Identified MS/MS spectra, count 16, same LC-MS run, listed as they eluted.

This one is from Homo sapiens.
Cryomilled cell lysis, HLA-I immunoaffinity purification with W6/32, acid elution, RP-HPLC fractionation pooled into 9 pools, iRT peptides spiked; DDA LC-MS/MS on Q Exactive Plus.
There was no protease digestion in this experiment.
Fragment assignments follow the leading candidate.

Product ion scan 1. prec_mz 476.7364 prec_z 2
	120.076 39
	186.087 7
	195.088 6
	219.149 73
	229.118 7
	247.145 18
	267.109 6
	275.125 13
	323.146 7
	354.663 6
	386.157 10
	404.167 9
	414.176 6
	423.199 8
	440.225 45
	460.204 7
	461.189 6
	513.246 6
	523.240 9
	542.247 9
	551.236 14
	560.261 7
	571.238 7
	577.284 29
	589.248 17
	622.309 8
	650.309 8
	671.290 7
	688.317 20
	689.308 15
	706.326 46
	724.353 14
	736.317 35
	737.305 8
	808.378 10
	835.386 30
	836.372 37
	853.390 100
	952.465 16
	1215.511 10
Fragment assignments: 440.225 = y4, 577.284 = y5 +H, 706.326 = y6 +E, 853.390 = y7 +F, 247.145 = b2 +VF, 513.246 = b4 +EH, 650.309 = b5 +H, 835.386 = b7 +GQ, 229.118 = y2-NH3, 423.199 = y4-NH3, 560.261 = y5-NH3, 688.317 = y6-H2O, 836.372 = y7-NH3, 689.308 = b6-H2O, 219.149 = a2, 622.309 = a5, 952.465 = parent, 186.087 = int GQ, 195.088 = int HG, 267.109 = int EH, 275.125 = int HH, 323.146 = int HGQ, 386.157 = int EHH-H2O, 404.167 = int EHH, 414.176 = int FEH, 460.204 = int HHGQ, 461.189 = int EHHG, 551.236 = int FEHH
Best hit: VFEHHGQV
Chance of being right: 99%
Elemental formula: C43H61N13O12
Neutral mass: 951.458 Da

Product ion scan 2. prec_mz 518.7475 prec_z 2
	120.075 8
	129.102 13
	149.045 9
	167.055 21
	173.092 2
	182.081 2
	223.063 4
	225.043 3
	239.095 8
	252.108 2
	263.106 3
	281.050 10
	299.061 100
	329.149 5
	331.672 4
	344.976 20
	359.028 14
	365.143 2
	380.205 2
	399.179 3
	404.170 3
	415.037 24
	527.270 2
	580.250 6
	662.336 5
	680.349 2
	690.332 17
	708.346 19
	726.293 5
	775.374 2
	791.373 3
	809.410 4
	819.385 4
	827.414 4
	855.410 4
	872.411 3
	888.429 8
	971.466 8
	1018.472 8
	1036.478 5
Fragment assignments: 182.081 = y1 +Y, 580.250 = y5, 329.149 = b3 +EAQ, 708.346 = b7, 855.410 = b8 +F, 819.385 = y7-NH3, 690.332 = b7-H2O, 173.092 = a2, 680.349 = a7, 827.414 = a8
Best hit: EAQKGGHFY
Chance of being right: 99%
Elemental formula: C47H65N13O14
Neutral mass: 1035.480 Da

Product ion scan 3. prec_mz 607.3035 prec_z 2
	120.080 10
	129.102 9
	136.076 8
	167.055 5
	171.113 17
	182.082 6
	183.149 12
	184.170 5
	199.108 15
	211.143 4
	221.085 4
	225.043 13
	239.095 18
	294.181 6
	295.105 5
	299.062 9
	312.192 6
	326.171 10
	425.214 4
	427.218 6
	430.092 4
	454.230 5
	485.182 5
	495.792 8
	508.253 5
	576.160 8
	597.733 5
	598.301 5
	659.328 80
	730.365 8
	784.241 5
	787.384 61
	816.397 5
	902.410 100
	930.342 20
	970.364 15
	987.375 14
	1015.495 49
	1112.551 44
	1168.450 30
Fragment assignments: 182.082 = y1 +Y, 425.214 = y3 +RS, 659.328 = y5 +PH, 730.365 = y6 +A, 787.384 = y7 +G, 902.410 = y8 +D, 1015.495 = y9 +I, 508.253 = y9(2+), 1112.551 = y10 +P, 199.108 = b2 +TP, 312.192 = b3 +I, 427.218 = b4 +D, 294.181 = b3-H2O, 171.113 = a2, 598.301 = parent-H2O(2+), 183.149 = int PI-CO, 211.143 = int PI, 326.171 = int PID, 454.230 = int PIDGA, 136.076 = imm Y
Best hit: TPIDGAPHRSY
Chance of being right: 99%
Elemental formula: C53H80N16O17
Neutral mass: 1212.592 Da

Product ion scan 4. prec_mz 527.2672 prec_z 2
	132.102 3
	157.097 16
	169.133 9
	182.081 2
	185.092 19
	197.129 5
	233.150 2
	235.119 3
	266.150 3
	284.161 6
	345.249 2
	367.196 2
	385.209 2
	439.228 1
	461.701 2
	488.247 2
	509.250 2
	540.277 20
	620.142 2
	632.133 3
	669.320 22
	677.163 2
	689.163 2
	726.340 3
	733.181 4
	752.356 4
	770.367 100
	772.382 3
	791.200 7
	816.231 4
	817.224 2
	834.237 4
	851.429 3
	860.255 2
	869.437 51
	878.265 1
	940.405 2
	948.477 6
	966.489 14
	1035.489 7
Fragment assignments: 182.081 = y1 +Y, 439.228 = y3 +RT, 540.277 = y4 +T, 669.320 = y5 +E, 770.367 = y6 +T, 869.437 = y7 +V, 966.489 = y8 +P, 185.092 = b2 +SP, 284.161 = b3 +V, 385.209 = b4 +T, 752.356 = y6-H2O, 851.429 = y7-H2O, 948.477 = y8-H2O, 266.150 = b3-H2O, 367.196 = b4-H2O, 157.097 = a2, 169.133 = int PV-CO, 197.129 = int PV, 488.247 = int TETR
Best hit: SPVTETRTY
Chance of being right: 99%
Elemental formula: C45H72N12O17
Neutral mass: 1052.520 Da

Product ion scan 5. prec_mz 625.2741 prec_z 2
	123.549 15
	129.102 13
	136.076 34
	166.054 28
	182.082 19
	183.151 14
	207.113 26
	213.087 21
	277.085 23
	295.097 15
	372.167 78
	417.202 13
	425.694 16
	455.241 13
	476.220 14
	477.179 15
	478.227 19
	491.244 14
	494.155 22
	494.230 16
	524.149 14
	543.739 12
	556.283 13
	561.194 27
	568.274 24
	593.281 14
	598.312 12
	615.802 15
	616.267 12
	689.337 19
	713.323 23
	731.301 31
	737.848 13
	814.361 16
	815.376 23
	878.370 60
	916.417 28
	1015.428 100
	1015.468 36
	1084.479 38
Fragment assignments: 166.054 = y1 +M[+15.9949], 295.097 = y2 +E, 561.194 = y4 +HE, 731.301 = y6 +GI, 878.370 = y7 +F, 1015.428 = y8 +H, 543.739 = y9(2+) +A, 372.167 = b3 +YAH, 689.337 = b6 +FGI, 478.227 = b8(2+) +HE, 1084.479 = b9 +E, 277.085 = y2-H2O, 207.113 = a2, 616.267 = parent-H2O(2+), 455.241 = int HFGI, 136.076 = imm Y
Best hit: YAHFGIHEEM[+15.9949]
Chance of being right: 99%
Elemental formula: C56H76N14O17S
Neutral mass: 1248.534 Da

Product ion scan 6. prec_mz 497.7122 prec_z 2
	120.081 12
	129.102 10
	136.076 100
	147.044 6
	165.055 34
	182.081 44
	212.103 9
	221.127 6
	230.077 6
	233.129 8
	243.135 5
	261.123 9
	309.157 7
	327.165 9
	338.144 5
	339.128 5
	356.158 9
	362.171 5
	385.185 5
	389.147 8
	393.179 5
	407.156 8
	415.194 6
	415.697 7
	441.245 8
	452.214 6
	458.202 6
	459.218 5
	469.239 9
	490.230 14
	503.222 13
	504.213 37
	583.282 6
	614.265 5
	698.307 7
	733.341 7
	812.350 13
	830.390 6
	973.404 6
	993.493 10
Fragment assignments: 182.081 = y1 +Y, 212.103 = b2 +NP, 356.158 = b4 +SG, 469.239 = b5 +I, 583.282 = b6 +N, 698.307 = b7 +D, 338.144 = b4-H2O, 339.128 = b4-NH3, 452.214 = b5-NH3, 441.245 = a5, 230.077 = int ND, 136.076 = imm Y
Best hit: NPSGINDDY
Chance of being right: 99%
Elemental formula: C41H59N11O18
Neutral mass: 993.410 Da

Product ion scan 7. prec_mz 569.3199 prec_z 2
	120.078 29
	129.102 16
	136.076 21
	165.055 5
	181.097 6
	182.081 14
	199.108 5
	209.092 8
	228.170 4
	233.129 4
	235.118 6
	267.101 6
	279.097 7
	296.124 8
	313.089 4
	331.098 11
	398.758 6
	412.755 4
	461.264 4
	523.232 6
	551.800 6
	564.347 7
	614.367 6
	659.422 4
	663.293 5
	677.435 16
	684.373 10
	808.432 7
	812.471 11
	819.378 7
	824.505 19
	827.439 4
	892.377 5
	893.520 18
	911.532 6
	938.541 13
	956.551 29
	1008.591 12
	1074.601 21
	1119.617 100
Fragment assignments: 182.081 = y1 +Y, 296.124 = y2 +N, 684.373 = y5 +KIF, 812.471 = y6 +K, 911.532 = y7 +V, 1008.591 = y8 +P, 956.551 = b8, 279.097 = y2-NH3, 209.092 = b2-H2O, 564.347 = b5-H2O, 677.435 = b6-H2O, 824.505 = b7-H2O, 412.755 = b7-H2O(2+), 938.541 = b8-H2O, 199.108 = a2, 136.076 = imm Y
Best hit: EPVKKIFNY
Chance of being right: 99%
Elemental formula: C55H84N12O14
Neutral mass: 1136.625 Da

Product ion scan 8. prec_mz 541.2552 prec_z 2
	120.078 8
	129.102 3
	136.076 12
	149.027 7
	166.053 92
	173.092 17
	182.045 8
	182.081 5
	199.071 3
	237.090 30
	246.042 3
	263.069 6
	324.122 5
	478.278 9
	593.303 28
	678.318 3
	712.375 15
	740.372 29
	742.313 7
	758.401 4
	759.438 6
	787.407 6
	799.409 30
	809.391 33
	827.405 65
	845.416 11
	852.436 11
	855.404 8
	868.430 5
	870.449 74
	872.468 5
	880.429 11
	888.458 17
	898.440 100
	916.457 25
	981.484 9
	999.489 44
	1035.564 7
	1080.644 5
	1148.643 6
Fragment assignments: 166.053 = y1 +M[+15.9949], 237.090 = y2 +A, 324.122 = y3 +S, 742.313 = y6 +RDF, 855.404 = y7 +L, 845.416 = b7, 916.457 = b8 +A, 173.092 = y2-CH4SO, 678.318 = y6-CH4SO, 478.278 = b4-H2O, 593.303 = b5-H2O, 740.372 = b6-H2O, 827.405 = b7-H2O, 898.440 = b8-H2O, 888.458 = a8, 120.078 = imm F
Best hit: EPLRDFSAM[+15.9949]
Chance of being right: 99%
Elemental formula: C46H72N12O16S
Neutral mass: 1080.496 Da

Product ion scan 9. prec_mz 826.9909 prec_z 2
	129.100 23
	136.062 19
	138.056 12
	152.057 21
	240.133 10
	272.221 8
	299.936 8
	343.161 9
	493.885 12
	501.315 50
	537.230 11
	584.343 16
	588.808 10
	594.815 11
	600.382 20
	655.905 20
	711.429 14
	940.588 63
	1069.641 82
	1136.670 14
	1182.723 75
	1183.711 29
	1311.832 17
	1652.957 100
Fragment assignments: 501.315 = y4, 600.382 = y5 +V, 940.588 = y8 +LNI, 1069.641 = y9 +E, 1182.723 = y10 +L, 655.905 = y11(2+) +K, 343.161 = b3 +VDQ, 584.343 = b5 +KL, 711.429 = y12-NH3(2+)
Best hit: VDQKLELNIVPRTK
Chance of being right: 90%
Elemental formula: C73H129N21O22
Neutral mass: 1651.967 Da

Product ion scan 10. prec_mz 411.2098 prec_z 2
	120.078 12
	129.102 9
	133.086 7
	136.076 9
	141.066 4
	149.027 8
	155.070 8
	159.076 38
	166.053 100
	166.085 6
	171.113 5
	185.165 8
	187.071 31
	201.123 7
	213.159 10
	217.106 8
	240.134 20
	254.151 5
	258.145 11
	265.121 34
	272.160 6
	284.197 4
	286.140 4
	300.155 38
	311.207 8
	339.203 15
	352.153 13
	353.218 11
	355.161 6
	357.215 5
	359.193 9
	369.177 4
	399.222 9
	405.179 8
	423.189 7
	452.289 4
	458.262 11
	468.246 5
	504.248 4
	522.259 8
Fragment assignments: 166.053 = y1 +M[+15.9949], 265.121 = y2 +V, 352.153 = y3 +S, 423.189 = y4 +A, 522.259 = y5 +V, 187.071 = b2 +DA, 300.155 = b3 +I, 399.222 = b4 +V, 201.123 = y2-CH4SO, 359.193 = y4-CH4SO, 405.179 = y4-H2O, 458.262 = y5-CH4SO, 504.248 = y5-H2O, 159.076 = a2, 272.160 = a3, 171.113 = int VA, 185.165 = int IV-CO, 213.159 = int IV, 240.134 = int VAS-H2O, 258.145 = int VAS, 284.197 = int AIV, 357.215 = int VASV
Best hit: DAIVASVM[+15.9949]
Chance of being right: 99%
Elemental formula: C34H60N8O13S
Neutral mass: 820.405 Da

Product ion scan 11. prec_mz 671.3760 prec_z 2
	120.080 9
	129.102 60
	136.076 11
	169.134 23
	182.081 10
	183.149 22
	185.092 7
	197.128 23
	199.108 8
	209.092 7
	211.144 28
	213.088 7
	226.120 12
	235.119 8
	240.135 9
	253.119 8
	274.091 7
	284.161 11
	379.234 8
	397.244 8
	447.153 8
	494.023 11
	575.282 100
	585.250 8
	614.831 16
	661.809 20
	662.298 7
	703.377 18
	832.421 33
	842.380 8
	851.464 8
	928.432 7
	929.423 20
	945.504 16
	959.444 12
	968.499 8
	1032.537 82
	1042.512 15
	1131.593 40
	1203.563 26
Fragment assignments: 182.081 = y1 +Y, 253.119 = y2 +A, 575.282 = y5 +PPQ, 703.377 = y6 +K, 832.421 = y7 +E, 945.504 = y8 +L, 1032.537 = y9 +S, 614.831 = y11(2+) +PV, 211.144 = b2 +LP, 397.244 = b4 +VS, 379.234 = b4-H2O, 183.149 = a2, 169.134 = int PV-CO, 197.128 = int PV, 226.120 = int PQ, 284.161 = int PVS, 136.076 = imm Y
Best hit: LPVSLEKPPQAY
Chance of being right: 99%
Elemental formula: C63H100N14O18
Neutral mass: 1340.737 Da

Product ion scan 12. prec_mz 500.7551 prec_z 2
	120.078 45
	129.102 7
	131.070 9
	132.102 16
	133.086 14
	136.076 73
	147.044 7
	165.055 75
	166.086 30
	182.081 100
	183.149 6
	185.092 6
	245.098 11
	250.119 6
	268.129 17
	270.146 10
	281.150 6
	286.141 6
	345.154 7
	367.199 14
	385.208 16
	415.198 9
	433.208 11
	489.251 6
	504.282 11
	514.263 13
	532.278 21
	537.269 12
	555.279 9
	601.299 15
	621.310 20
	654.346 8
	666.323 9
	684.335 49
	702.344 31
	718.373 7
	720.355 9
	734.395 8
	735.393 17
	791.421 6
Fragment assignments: 182.081 = y1 +Y, 281.150 = y2 +V, 433.208 = b4, 532.278 = b5 +V, 720.355 = b7 +ST, 415.198 = b4-H2O, 514.263 = b5-H2O, 601.299 = b6-H2O, 702.344 = b7-H2O, 504.282 = a5, 268.129 = int PST-H2O, 286.141 = int PST, 385.208 = int PSTV, 136.076 = imm Y
Best hit: FPSTVSTVY
Chance of being right: 99%
Elemental formula: C47H69N9O15
Neutral mass: 999.496 Da

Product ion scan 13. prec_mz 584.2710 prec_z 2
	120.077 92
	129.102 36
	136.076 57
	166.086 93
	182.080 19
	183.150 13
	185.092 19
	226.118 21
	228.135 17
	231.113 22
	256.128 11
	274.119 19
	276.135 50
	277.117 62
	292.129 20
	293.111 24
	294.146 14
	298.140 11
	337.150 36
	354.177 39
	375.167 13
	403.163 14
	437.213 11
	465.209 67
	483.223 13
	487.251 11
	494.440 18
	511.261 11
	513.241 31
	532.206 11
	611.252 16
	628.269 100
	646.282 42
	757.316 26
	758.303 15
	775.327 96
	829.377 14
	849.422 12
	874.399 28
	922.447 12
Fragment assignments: 166.086 = y1 +F, 294.146 = y2 +Q, 483.223 = b4, 646.282 = b5 +Y, 775.327 = b6 +E, 874.399 = b7 +V, 276.135 = y2-H2O, 277.117 = y2-NH3, 337.150 = b3-H2O, 465.209 = b4-H2O, 628.269 = b5-H2O, 757.316 = b6-H2O, 758.303 = b6-NH3, 226.118 = int PQ, 228.135 = int VQ, 292.129 = int QY, 354.177 = int PQQ, 136.076 = imm Y
Best hit: EPQQYEVQF
Chance of being right: 99%
Elemental formula: C53H74N12O18
Neutral mass: 1166.527 Da

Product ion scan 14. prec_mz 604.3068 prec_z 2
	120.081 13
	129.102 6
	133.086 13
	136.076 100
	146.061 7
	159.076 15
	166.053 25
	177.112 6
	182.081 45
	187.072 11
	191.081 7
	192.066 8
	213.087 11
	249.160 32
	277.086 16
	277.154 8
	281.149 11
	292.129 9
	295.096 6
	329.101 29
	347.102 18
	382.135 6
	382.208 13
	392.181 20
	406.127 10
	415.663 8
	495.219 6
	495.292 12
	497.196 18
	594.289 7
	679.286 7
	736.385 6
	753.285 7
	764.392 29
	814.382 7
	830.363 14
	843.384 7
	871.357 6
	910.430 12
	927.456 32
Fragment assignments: 182.081 = y1 +Y, 281.149 = y2 +V, 495.292 = b5, 764.392 = b8 +PDG, 927.456 = b9 +Y, 910.430 = b9-NH3, 382.208 = int PVAN, 594.289 = int PVANPD, 136.076 = imm Y
Best hit: LPVANPDGYVY
Chance of being right: 90%
Elemental formula: C57H82N12O17
Neutral mass: 1206.599 Da

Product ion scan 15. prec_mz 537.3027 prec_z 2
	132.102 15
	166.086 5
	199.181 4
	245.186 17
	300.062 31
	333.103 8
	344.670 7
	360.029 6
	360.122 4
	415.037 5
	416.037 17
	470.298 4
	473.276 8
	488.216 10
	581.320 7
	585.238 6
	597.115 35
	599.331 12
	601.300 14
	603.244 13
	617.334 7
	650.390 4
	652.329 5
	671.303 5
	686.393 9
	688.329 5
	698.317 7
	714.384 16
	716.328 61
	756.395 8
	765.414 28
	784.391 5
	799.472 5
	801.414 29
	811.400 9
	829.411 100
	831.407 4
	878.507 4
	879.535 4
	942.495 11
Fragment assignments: 132.102 = y1 +L, 245.186 = y2 +I, 360.122 = b3 +DPM[+15.9949], 488.216 = b4 +K, 603.244 = b5 +D, 716.328 = b6 +I, 829.411 = b7 +L, 942.495 = b8 +I, 585.238 = b5-H2O, 652.329 = b6-CH4SO, 698.317 = b6-H2O, 765.414 = b7-CH4SO, 811.400 = b7-H2O, 688.329 = a6, 801.414 = a7, 470.298 = int KDIL, 601.300 = int PM[+15.9949]KDI, 714.384 = int PM[+15.9949]KDIL
Best hit: DPM[+15.9949]KDILIL
Chance of being right: 99%
Elemental formula: C48H84N10O15S
Neutral mass: 1072.591 Da

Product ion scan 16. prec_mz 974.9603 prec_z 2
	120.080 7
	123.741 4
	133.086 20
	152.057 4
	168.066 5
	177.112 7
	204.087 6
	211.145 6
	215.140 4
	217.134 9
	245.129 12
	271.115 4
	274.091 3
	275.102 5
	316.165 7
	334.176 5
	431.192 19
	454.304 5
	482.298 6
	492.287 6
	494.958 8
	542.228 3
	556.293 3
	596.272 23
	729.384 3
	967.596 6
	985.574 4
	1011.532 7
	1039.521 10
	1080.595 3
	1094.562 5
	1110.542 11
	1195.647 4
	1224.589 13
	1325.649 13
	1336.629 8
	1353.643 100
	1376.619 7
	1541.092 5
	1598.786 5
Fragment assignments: 596.272 = y5, 1376.619 = y11, 729.384 = b7, 1039.521 = b9 +YF, 1110.542 = b10 +A, 1224.589 = b11 +N, 1353.643 = b12 +E, 1336.629 = b12-NH3, 1325.649 = a12, 215.140 = int TL, 217.134 = int PF-CO, 245.129 = int PF, 316.165 = int PFA, 431.192 = int PFAD, 120.080 = imm F
Best hit: GSDTLVRYFANEPFADF
Chance of being right: 90%
Elemental formula: C90H125N21O28
Neutral mass: 1947.906 Da